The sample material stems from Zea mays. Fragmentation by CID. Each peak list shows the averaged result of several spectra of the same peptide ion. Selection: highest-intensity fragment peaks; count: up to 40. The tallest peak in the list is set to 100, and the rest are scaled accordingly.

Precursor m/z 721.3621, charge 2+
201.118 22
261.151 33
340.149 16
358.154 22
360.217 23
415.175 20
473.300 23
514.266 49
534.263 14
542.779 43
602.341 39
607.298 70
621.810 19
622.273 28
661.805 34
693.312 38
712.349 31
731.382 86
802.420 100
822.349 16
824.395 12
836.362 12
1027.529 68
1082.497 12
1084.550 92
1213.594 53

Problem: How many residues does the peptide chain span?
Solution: 13 amino acid residues.

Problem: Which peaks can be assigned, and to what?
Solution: 201.118: a2+; 261.151: y2+; 340.149: b3-H2O+; 358.154: b3+; 360.217: y3+; 415.175: b4+; 473.300: y4+; 514.266: y9++; 534.263: y10-NH3++; 542.779: y10++; 602.341: y5+; 607.298: y11++; 622.273: b6-H2O+; 693.312: b7-H2O+; 712.349: parent-H2O++; 731.382: y6+; 802.420: y7+; 822.349: b8-H2O+; 1027.529: y9+; 1082.497: b10+; 1084.550: y10+; 1213.594: y11+

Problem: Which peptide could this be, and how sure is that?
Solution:
1) EVEGPQAEELVNK | 99%

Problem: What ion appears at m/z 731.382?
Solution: The ion y6+ accounts for m/z 731.382: the last 6 residues (EELVNK), charge 1+.